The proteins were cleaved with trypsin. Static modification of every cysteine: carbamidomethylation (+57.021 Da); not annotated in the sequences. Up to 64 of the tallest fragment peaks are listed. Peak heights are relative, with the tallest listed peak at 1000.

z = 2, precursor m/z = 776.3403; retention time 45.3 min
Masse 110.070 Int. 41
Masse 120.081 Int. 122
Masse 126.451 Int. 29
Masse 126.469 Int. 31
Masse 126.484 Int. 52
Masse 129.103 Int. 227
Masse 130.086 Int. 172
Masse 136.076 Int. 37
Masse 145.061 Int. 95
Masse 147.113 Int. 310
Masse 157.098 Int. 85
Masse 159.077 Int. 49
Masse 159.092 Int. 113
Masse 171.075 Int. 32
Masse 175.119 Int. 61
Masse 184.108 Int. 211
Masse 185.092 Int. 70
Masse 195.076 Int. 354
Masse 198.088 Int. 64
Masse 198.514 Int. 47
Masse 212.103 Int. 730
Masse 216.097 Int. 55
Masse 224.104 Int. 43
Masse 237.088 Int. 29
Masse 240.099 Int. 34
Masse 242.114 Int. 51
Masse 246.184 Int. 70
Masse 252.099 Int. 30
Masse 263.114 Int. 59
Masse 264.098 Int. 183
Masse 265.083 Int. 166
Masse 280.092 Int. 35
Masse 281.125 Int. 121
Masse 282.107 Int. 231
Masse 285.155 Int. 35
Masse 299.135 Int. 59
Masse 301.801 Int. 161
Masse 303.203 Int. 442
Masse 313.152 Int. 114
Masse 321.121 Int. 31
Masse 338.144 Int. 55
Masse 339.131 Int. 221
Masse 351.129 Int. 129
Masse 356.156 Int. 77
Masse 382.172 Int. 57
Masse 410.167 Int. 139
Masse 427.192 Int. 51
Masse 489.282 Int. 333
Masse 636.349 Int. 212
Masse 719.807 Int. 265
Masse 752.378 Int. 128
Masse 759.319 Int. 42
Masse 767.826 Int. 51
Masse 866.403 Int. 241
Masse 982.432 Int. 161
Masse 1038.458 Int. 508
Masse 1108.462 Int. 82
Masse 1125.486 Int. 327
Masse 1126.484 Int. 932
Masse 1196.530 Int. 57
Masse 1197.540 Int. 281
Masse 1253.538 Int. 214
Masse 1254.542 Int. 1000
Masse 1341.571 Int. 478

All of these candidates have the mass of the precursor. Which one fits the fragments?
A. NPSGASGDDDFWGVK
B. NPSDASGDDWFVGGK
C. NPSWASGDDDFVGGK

The answer is A. b and y ions matched: 14 for A, 4 for B and 4 for C.

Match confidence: 99%
Fragment ions:
ion	m/z
Imm-F	120.08
y1-H2O	129.10
y1-NH3	130.09
int SG	145.06
y1	147.11
int GV	157.10
int AS	159.08
Imm-W	159.09
a2	184.11
int PS	185.09
b2-NH3	195.08
int SGA-H2O	198.09
b2	212.10
int SGA	216.10
int PSG-H2O	224.10
int PSG	242.11
y2	246.18
b3-H2O	281.13
b3-NH3	282.11
b3	299.14
y3	303.20
int PSGA	313.15
b4-H2O	338.14
b4-NH3	339.13
b4	356.16
b5-NH3	410.17
b5	427.19
y4	489.28
y5	636.35
precursor-NH3(2+)	767.83
y7	866.40
y9	1038.46
y10-NH3	1108.46
y10	1125.49
y11	1196.53
y12	1253.54